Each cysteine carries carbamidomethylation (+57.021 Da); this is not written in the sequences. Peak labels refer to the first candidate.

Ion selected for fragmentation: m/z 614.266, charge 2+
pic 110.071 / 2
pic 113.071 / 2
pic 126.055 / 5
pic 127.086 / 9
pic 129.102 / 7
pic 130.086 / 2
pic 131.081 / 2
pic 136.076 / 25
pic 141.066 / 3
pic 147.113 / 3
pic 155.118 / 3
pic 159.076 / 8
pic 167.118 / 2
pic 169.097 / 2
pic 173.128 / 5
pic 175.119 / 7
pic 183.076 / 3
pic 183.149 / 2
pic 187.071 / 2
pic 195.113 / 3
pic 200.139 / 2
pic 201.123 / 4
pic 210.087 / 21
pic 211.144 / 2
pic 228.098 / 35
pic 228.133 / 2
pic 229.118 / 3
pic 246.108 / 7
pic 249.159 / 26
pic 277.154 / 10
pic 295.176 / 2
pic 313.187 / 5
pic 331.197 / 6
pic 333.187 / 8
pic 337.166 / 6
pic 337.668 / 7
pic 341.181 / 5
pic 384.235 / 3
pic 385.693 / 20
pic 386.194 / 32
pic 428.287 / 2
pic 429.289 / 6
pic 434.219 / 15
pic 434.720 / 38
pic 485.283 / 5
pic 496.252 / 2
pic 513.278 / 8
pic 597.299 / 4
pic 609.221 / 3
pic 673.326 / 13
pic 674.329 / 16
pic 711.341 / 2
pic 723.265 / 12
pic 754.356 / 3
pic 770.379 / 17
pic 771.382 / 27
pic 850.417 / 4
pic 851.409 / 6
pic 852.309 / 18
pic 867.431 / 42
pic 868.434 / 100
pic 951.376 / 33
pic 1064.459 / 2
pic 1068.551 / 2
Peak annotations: y1 +R at 175.119, y4 +CNC at 609.221, y5 +N at 723.265, y6 +E at 852.309, y7 +V at 951.376, y8 +I at 1064.459, b2 +YI at 277.154, a2 at 249.159, immonium Y at 136.076
Top candidate: YIVENCNCR (75%); or YLVENCNCR (25%)
The I/L forms fit the peaks equally well.
Neutral mass: 1226.517 Da

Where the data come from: Species sampled: Bos taurus. Recorded for this sample: material: rod outer segment membranes. The protease used was trypsin. Setup: Orbitrap Exploris 480, HCD.